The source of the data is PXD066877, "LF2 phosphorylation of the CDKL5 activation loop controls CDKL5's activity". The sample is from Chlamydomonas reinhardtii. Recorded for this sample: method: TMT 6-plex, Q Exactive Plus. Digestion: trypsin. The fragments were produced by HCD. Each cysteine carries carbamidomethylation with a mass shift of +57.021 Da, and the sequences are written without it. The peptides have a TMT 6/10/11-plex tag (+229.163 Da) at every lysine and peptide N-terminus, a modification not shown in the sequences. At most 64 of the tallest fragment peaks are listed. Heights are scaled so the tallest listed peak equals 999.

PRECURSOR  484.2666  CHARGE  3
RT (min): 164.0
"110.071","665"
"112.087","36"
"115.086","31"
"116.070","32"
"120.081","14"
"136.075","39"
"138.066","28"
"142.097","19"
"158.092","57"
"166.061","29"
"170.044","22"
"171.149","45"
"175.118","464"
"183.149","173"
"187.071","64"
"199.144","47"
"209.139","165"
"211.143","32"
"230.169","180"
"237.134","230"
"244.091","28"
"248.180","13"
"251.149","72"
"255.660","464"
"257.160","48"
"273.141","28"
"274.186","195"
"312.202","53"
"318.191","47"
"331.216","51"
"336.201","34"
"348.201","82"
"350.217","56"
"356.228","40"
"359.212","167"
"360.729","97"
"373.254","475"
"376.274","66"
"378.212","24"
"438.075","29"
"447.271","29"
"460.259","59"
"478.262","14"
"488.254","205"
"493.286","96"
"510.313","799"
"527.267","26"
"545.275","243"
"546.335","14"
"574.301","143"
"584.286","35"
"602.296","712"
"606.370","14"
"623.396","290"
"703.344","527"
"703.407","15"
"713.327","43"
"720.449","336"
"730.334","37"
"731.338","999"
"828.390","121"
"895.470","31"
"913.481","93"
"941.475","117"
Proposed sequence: EEGGEPLHVVR
Estimated confidence: 99%
Elemental formula: C60[13C]4H104N17[15N]O20 | Calculated monoisotopic mass: 1449.7779 Da | Explained intensity: 95% | Residues whose order the peaks leave open: none
Explained peaks: 175.118 [y1], 274.186 [y2], 373.254 [y3], 510.313 [y4], 255.660 [y4++], 623.396 [y5], 312.202 [y5++], 720.449 [y6], 360.729 [y6++], 359.212 [b1], 488.254 [b2], 545.275 [b3], 602.296 [b4], 731.338 [b5], 828.390 [b6], 941.475 [b7], 158.092 [y1-NH3], 257.160 [y2-NH3], 356.228 [y3-NH3], 493.286 [y4-NH3], 606.370 [y5-NH3], 527.267 [b3-H2O], 584.286 [b4-H2O], 713.327 [b5-H2O], 331.216 [a1], 460.259 [a2], 574.301 [a4], 703.344 [a5], 913.481 [a7], 478.262 [parent-H2O+++], 171.149 [internal VV-CO], 183.149 [internal PL-CO], 187.071 [internal EG], 199.144 [internal VV], 209.139 [internal HV-CO], 211.143 [internal PL], 237.134 [internal HV], 244.091 [internal EGG], 251.149 [internal LH], 336.201 [internal HVV], 348.201 [internal PLH], 350.217 [internal LHV], 447.271 [internal PLHV], 546.335 [internal PLHVV], 110.071 [Imm-H], 112.087 [Imm-R-NH3], 230.169 [tag ion]